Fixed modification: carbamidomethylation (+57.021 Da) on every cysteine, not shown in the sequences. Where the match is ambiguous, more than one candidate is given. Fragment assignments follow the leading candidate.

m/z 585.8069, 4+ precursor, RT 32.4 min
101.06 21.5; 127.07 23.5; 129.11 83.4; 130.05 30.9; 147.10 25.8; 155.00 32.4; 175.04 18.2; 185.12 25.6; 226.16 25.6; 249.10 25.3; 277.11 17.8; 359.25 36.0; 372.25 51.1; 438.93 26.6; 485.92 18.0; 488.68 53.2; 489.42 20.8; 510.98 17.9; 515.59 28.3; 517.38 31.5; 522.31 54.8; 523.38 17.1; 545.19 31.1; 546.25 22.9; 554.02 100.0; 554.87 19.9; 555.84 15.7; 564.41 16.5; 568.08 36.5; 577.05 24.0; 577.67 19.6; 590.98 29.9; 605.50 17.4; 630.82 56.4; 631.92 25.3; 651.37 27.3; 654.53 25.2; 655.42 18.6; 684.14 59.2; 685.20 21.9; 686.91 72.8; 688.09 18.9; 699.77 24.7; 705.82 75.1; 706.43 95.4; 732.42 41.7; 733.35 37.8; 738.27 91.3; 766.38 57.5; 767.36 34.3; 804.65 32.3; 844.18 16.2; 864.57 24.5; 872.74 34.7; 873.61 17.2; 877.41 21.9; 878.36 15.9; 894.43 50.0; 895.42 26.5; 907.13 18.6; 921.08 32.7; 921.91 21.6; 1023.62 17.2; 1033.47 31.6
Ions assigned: 147.10 [y1]; 372.25 [y4]; 590.98 [y13++]; 684.14 [y15++]; 732.42 [y16++]; 488.68 [y16+++]; 804.65 [y18++]; 630.82 [y21+++]; 654.53 [y22+++]; 686.91 [y23+++]; 705.82 [y24+++]; 738.27 [y25+++]; 129.11 [b2]; 226.16 [b3]; 605.50 [b8]; 877.41 [b11]; 864.57 [b20++]; 1033.47 [b24++]; 101.06 [a2]; 878.36 [b11 13C]
Proposed sequence: GAPGPAGPKGSPGEAGRPGEAGLPGAK 0.99
Modifications: none | Elemental formula: C100H162N32O33 | Bond coverage: 14 of 26 | Residues whose order the peaks leave open: G1-A2, G7-P8, G10-S11, G13-E14, A15-E20, A21-L23, G25-A26

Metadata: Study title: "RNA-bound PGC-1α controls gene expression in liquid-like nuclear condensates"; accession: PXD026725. The sample derives from Mus musculus. Protease for the digest: trypsin. The fragment scans are low resolution (about ±0.5 m/z).